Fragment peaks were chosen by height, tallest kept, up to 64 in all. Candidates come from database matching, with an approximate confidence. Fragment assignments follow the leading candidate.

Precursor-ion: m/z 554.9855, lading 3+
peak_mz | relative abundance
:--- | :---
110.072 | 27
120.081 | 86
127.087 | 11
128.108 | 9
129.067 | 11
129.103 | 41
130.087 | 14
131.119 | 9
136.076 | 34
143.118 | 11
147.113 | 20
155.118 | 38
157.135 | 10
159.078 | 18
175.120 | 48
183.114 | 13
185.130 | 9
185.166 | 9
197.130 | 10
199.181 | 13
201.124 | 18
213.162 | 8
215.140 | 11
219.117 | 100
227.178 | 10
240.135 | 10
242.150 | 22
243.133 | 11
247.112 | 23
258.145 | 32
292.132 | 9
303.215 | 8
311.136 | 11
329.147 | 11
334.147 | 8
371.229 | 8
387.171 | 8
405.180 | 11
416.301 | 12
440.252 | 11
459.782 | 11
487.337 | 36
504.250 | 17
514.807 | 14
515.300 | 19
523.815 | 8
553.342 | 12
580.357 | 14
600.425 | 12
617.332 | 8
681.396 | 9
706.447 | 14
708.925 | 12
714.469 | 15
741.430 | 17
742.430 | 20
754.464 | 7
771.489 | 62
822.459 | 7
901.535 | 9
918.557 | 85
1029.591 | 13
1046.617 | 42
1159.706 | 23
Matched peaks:
| m/z | ion |
|---|---|
| 175.120 | y_1 +R |
| 303.215 | y_2 +K |
| 416.301 | y_3 +L |
| 487.337 | y_4 +A |
| 600.425 | y_5 +I |
| 714.469 | y_6 +N |
| 771.489 | y_7 +G |
| 918.557 | y_8 +F |
| 459.782 | y_8^2 |
| 1046.617 | y_9 +Q |
| 523.815 | y_9^2 |
| 1159.706 | y_10 +L |
| 580.357 | y_10^2 |
| 708.925 | y_13^2 +SAV |
| 247.112 | b_2 +M[+15.9949]V |
| 334.147 | b_3 +S |
| 405.180 | b_4 +A |
| 504.250 | b_5 +V |
| 617.332 | b_6 +L |
| 754.464 | y_7-NH3 |
| 901.535 | y_8-NH3 |
| 1029.591 | y_9-NH3 |
| 515.300 | y_9-NH3^2 |
| 183.114 | b_2-CH4SO |
| 387.171 | b_4-H2O |
| 440.252 | b_5-CH4SO |
| 681.396 | b_7-CH4SO |
| 219.117 | a_2 |
| 157.135 | int. IA-CO |
| 159.078 | int. SA |
| 185.130 | int. IA |
| 185.166 | int. VL-CO |
| 213.162 | int. VL |
| 240.135 | int. VSA-H2O |
| 242.150 | int. LQ |
| 258.145 | int. VSA |
| 371.229 | int. SAVL |
| 120.081 | imm. F |
Proposed peptides:
  M[+15.9949]VSAVLQFGNIALKR 99%
Mods: oxidation on M1
Formula: C74H127N21O20S
Intensity explained: 67%
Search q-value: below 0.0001
From protein: Myosin-14 (MYH14, Q7Z406)
Location: 368-382

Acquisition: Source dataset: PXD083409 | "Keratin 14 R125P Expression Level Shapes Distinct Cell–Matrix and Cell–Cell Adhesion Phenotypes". Sample source (organism): Homo sapiens. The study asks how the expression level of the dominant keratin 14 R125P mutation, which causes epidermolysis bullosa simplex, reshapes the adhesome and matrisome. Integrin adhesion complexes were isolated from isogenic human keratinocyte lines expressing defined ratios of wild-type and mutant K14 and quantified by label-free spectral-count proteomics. Conditions of this sample: material: integrin adhesion complexes from keratinocytes; time: 72 h culture; extract: DTBP-crosslinked integrin adhesion complex isolation, in-gel trypsin digestion. The protease used was trypsin. Which instrument? Q Exactive HF.